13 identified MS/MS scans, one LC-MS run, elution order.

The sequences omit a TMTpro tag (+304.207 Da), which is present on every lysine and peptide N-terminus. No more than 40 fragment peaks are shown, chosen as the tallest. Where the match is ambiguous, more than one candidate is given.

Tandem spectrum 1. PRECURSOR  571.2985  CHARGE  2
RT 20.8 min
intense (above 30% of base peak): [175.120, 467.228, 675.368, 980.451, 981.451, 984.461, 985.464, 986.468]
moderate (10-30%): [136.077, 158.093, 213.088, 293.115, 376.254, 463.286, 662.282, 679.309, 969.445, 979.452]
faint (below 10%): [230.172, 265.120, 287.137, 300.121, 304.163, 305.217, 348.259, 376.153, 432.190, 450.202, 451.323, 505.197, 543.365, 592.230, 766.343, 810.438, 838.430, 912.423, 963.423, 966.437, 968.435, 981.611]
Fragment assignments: y1 (175.120), y2 (304.163), y3 (467.228), y5 (679.309), y6 (766.343), b1 (376.254), b2 (463.286), b4 (675.368), b5 (838.430), y1-NH3 (158.093), y2-NH3 (287.137), y3-NH3 (450.202), y5-NH3 (662.282), a1 (348.259), a5 (810.438), internal PD (213.088), internal YE-CO (265.120), internal YE (293.115), internal SPD (300.121), internal PDY (376.153), internal PDYE (505.197), imm(Y) (136.077), intact tag (305.217)
What it could be:
  ASPDYER - 98%
Modified residues: only the fixed ones; Order not fixed by the main ion series: P3-D4

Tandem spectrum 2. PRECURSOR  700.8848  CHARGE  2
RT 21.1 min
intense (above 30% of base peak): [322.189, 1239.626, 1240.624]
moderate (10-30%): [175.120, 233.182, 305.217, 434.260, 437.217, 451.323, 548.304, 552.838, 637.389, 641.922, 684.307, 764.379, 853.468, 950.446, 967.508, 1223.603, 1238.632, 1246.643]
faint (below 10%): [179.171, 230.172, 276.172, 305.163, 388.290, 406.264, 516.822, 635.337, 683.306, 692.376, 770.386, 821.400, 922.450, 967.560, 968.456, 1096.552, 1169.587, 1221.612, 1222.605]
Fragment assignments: y1 (451.323), y3 (637.389), y5 (853.468), y6 (967.508), b1 (434.260), b2 (548.304), b3 (635.337), b4 (764.379), b5 (821.400), b6 (950.446), a1 (406.264), a6 (922.450), p-NH3++ (692.376), intact tag (305.217)
What it could be:
  ENSEGEK - 99%
Modified residues: only the fixed ones; Protein match: Peptidyl-prolyl cis-trans isomerase G (Ppig, A2AR02); Order not fixed by the main ion series: none

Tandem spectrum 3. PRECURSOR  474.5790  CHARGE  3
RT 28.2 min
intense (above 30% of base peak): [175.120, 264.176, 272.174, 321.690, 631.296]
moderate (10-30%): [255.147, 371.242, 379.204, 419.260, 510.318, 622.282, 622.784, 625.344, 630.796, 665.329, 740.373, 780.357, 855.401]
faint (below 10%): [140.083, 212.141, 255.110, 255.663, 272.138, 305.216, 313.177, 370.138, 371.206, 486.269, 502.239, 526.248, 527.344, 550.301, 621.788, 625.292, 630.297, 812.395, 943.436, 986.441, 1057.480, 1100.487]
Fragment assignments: y1 (175.120), y2 (272.174), y3 (371.242), y4 (527.344), y4++ (264.176), y5++ (321.690), y6++ (379.204), y8++ (502.239), b1 (419.260), b2 (550.301), b3 (665.329), b4 (780.357), b6++ (526.248), y2-NH3 (255.147), y4-NH3 (510.318), y4-NH3++ (255.663), y5-NH3 (625.344), y5-NH3++ (313.177), y6-NH3 (740.373), y7-NH3 (855.401), y8-NH3 (986.441), internal DR (272.138), internal DRV (371.206), intact tag (305.216)
What it could be:
  NMDDDRVPR - 99%
Modified residues: only the fixed ones; Protein match: Eukaryotic translation initiation factor 3 subunit A (Eif3a, P23116); Order not fixed by the main ion series: none

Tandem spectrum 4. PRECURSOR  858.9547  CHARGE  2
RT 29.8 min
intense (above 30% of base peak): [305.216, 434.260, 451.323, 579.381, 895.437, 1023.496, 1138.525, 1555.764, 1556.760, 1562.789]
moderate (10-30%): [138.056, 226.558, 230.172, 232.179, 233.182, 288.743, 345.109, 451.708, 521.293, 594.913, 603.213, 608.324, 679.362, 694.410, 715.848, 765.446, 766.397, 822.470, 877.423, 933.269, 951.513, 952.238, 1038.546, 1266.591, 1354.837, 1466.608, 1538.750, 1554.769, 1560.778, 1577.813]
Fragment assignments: y1 (451.323), y2 (579.381), y3 (694.410), y4 (765.446), y5 (822.470), y6 (951.513), y7 (1038.546), b1 (434.260), b2 (521.293), b3 (608.324), b4 (679.362), b5 (766.397), b6 (895.437), b8 (1023.496), b9 (1138.525), b10 (1266.591), b6-H2O (877.423), intact tag (305.216)
What it could be:
  ESSASEGADQK - 99%
Modified residues: only the fixed ones; Order not fixed by the main ion series: none

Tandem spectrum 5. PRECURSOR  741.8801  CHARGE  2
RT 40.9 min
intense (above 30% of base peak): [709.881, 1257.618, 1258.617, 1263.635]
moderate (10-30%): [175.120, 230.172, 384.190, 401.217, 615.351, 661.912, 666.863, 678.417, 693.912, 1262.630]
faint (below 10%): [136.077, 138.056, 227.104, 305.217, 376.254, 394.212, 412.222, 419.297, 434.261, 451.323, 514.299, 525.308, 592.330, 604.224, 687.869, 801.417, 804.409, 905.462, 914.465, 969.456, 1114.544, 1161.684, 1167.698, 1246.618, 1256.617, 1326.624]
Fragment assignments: y1 (175.120), y3 (401.217), y4 (514.299), y5 (615.351), b1 (376.254), b3 (592.330), b6 (969.456), y3-NH3 (384.190), y8-CH4SO (914.465), b5-CH4SO (804.409), b6-CH4SO (905.462), p-CH4SO++ (709.881), intact tag (305.217)
What it could be:
  AESM(+15.99)ETLPER - 90%
Modified residues: oxidation on M4; Protein match: Voltage-gated delayed rectifier potassium channel KCNH1 (Kcnh1, Q60603); Order not fixed by the main ion series: E2-S3, M4-E5, P8-E9

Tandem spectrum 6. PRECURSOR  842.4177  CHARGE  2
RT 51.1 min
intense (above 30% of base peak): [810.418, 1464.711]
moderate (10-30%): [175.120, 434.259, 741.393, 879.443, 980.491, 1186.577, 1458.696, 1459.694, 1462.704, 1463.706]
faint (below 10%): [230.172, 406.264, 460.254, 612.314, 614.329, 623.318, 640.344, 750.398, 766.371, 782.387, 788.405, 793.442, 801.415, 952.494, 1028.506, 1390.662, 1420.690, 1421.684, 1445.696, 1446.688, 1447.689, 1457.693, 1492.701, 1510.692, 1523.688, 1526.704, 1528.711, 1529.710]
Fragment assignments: y1 (175.120), y4 (460.254), b1 (434.259), b5 (750.398), b6 (879.443), b7 (980.491), y6-CH4SO (640.344), y7-CH4SO (741.393), y10-CH4SO (1028.506), y12-CH4SO (1186.577), a1 (406.264), a7 (952.494), p-CH4SO++ (810.418)
What it could be:
  EGTGTETPM(+15.99)IGDR - 99%
Modified residues: oxidation on M9; Protein match: Peptidyl-prolyl cis-trans isomerase FKBP4 (Fkbp4, P30416); Order not fixed by the main ion series: G2-T5, P8-M9, I10-D12

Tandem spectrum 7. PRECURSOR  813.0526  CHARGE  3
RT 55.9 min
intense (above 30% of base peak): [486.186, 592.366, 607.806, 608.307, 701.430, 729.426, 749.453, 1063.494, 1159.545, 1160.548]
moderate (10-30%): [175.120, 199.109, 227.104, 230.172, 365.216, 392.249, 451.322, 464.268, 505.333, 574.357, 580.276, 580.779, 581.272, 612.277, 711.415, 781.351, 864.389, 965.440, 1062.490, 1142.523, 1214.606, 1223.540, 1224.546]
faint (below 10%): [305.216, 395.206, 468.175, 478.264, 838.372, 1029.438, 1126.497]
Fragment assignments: y1 (175.120), y3 (395.206), y5 (581.272), y7 (781.351), y9 (1029.438), y10 (1126.497), y11 (1223.540), y11++ (612.277), b1 (392.249), b2 (505.333), b3 (592.366), b4 (729.426), b4++ (365.216), b6++ (478.264), b9 (1214.606), b9++ (607.806), y8-CH4SO (864.389), y9-CH4SO (965.440), y10-CH4SO (1062.490), y11-CH4SO (1159.545), y11-CH4SO++ (580.276), b3-H2O (574.357), b4-H2O (711.415), a4 (701.430), internal PESGD (486.186), intact tag (305.216), y11-CH4SO++ isotope (580.779), b9++ isotope (608.307), y10-CH4SO isotope (1063.494), y11-CH4SO isotope (1160.548), y11 isotope (1224.546)
What it could be:
  SISHPESGDPPTM(+15.99)AEGEGYR - 99%
Modified residues: oxidation on M13; Protein match: Acyl-coenzyme A thioesterase 11 (Acot11, Q8VHQ9); Order not fixed by the main ion series: P5-E6, S7-D9, T12-M13, A14-E15, G16-E17, G18-Y19

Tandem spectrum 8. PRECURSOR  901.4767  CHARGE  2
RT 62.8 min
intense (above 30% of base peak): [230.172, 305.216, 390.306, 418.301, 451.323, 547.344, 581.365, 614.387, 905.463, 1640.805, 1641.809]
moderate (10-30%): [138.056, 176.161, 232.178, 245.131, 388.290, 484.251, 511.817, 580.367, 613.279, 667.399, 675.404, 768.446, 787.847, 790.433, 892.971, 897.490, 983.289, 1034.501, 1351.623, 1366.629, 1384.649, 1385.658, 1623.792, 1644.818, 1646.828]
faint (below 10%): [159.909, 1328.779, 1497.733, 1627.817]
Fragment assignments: y1 (451.323), y2 (580.367), y3 (667.399), y4 (768.446), y5 (897.490), y9 (1384.649), b1 (418.301), b2 (547.344), b3 (675.404), b4 (790.433), b5 (905.463), b6 (1034.501), b9 (1351.623), y9-H2O (1366.629), a1 (390.306), intact tag (305.216), y9 isotope (1385.658)
What it could be:
  LEQDDETSEK - 99%
Modified residues: only the fixed ones; Protein match: Zinc finger protein 62 (Zfp62, Q8C827); Order not fixed by the main ion series: none

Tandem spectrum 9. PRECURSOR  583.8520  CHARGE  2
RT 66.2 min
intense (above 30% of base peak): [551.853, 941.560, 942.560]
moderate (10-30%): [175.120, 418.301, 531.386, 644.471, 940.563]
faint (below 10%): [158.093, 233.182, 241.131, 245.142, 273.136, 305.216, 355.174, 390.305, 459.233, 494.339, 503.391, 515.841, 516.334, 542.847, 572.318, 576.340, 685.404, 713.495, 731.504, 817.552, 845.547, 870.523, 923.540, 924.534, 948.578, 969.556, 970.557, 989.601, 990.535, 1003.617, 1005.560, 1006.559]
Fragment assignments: y1 (175.120), b1 (418.301), b2 (531.386), b3 (644.471), b4 (731.504), b5 (845.547), y1-NH3 (158.093), y4-CH4SO (459.233), y5-CH4SO (572.318), y6-CH4SO (685.404), b4-H2O (713.495), a1 (390.305), a2 (503.391), a5 (817.552), p-CH4SO++ (551.853), intact tag (305.216)
What it could be:
  IILSNM(+15.99)R - 99%
Modified residues: oxidation on M6; Protein match: IQ motif and SEC7 domain-containing protein 2 (Iqsec2, Q5DU25); Order not fixed by the main ion series: none

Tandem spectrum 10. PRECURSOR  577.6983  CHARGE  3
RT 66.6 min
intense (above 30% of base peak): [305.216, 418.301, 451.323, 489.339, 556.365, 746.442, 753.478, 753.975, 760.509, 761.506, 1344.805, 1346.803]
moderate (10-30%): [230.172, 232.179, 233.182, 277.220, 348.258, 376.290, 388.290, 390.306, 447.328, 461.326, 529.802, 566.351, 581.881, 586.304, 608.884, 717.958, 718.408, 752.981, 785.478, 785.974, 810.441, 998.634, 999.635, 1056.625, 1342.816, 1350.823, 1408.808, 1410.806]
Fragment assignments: y1 (451.323), y2 (566.351), y4 (810.441), b1 (418.301), b2 (489.339), b3++ (461.326), y4-CH4SO (746.442), a1 (390.306), p-CH4SO+++ (556.365), intact tag (305.216)
What it could be:
  LAKPM(+15.99)DK - 99%
Modified residues: oxidation on M5; Order not fixed by the main ion series: P4-M5

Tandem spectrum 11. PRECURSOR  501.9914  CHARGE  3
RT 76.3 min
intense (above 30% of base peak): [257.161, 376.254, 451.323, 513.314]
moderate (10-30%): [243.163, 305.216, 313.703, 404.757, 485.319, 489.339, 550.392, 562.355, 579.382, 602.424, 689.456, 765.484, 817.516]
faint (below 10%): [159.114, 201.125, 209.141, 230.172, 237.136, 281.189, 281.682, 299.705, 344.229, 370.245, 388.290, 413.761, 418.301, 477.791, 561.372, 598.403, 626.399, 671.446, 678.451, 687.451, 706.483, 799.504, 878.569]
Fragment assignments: y1 (451.323), y2 (579.382), y3 (678.451), y4 (765.484), y5 (878.569), b1 (376.254), b2 (513.314), b2++ (257.161), b3 (626.399), b3++ (313.703), b4++ (370.245), b5++ (413.761), y2-H2O (561.372), y2-NH3 (562.355), y2-NH3++ (281.682), b5-H2O++ (404.757), a2 (485.319), a3 (598.403), internal LS (201.125), intact tag (305.216)
What it could be:
  AHILSVQK - 99%
Modified residues: only the fixed ones; Protein match: Type II inositol 1,4,5-trisphosphate 5-phosphatase (Inpp5b, Q8K337); Order not fixed by the main ion series: none
Looks chimeric with: LALSQHVK, 3+, precursor 501.99. Ions: b2 (489.339), y2 (550.392), b3 (602.424), y3 (687.451), b4 (689.456), b5 (817.516)

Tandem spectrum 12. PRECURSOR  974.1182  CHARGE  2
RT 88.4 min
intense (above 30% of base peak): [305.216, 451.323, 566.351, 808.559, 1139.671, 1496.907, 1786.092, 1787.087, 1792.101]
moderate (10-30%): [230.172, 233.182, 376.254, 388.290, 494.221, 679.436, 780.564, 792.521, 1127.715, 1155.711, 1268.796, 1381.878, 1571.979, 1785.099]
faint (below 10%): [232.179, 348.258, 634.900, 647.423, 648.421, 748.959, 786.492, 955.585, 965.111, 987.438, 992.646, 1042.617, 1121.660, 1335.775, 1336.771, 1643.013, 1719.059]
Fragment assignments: y1 (451.323), y2 (566.351), y3 (679.436), y4 (792.521), y5 (955.585), y6 (1042.617), y7 (1139.671), y8 (1571.979), y8++ (786.492), b1 (376.254), b2 (808.559), b4 (992.646), b5 (1155.711), b6 (1268.796), b6++ (634.900), b7 (1381.878), b8 (1496.907), b8++ (748.959), y7-H2O (1121.660), a1 (348.258), a2 (780.564), a5 (1127.715), p-H2O++ (965.111), intact tag (305.216)
What it could be:
  AKPSYLIDK - 99%
Modified residues: only the fixed ones; Protein match: Nck-associated protein 1 (Nckap1, P28660); Order not fixed by the main ion series: none

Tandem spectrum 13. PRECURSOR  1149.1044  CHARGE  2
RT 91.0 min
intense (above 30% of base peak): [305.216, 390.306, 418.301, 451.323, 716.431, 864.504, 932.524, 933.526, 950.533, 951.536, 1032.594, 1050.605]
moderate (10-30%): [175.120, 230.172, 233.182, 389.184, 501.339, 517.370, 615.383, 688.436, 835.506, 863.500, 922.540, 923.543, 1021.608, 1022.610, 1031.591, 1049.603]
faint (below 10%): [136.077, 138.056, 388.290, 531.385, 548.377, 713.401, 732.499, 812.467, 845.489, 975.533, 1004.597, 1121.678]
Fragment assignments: y1 (451.323), b4 (713.401), b5 (812.467), b6 (975.533), imm(Y) (136.077), intact tag (305.216)
What it could be:
  GFGFVYFQSHDAADK - 90%
Modified residues: only the fixed ones; Protein match: Heterogeneous nuclear ribonucleoprotein A0 (Hnrnpa0, Q9CX86); Order not fixed by the main ion series: G1-F4, F7-D14

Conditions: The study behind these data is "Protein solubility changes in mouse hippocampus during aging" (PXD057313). Sampled organism(s): Mus musculus. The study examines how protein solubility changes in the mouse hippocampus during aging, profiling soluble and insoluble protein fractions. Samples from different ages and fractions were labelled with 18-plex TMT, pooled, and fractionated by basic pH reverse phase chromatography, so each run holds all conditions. Hippocampal tissue fractions run on short gels, in-gel trypsin digestion, TMT18-plex labelling, pooled, basic pH RP fractionation, nano C18 90 min gradient LC-MS/MS on Orbitrap Exploris 480, data-dependent HCD. Experimental condition: run type: fraction series; material: hippocampus; fraction: 20. Proteolytic enzyme: trypsin. These are HCD spectra acquired on Orbitrap Exploris 480.